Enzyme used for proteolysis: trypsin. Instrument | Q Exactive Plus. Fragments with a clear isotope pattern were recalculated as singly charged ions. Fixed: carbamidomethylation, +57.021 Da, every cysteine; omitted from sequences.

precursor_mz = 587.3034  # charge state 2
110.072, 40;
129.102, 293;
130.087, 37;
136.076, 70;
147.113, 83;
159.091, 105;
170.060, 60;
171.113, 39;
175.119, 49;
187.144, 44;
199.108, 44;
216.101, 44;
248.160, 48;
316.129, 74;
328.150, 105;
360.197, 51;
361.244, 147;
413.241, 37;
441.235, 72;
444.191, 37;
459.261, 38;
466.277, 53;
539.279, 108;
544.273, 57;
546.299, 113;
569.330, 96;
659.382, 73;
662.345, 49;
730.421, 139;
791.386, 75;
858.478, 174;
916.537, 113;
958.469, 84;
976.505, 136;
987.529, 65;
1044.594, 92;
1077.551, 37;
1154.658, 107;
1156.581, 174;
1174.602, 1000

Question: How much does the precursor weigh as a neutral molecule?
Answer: 1172.592 Da. Working: subtract the proton mass 1.00728 from the m/z, then multiply by 2.

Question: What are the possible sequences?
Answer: {"WEQALSVGQR": 0.99}

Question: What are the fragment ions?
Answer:
* 159.091 = W immonium
* 175.119 = y1
* 316.129 = b2
* 360.197 = y3
* 444.191 = b3
* 459.261 = y4
* 546.299 = y5
* 659.382 = y6
* 730.421 = y7
* 858.478 = y8
* 987.529 = y9

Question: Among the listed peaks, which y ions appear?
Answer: y1, y3, y4, y5, y6, y7, y8 and y9.

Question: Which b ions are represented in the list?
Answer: b2 and b3.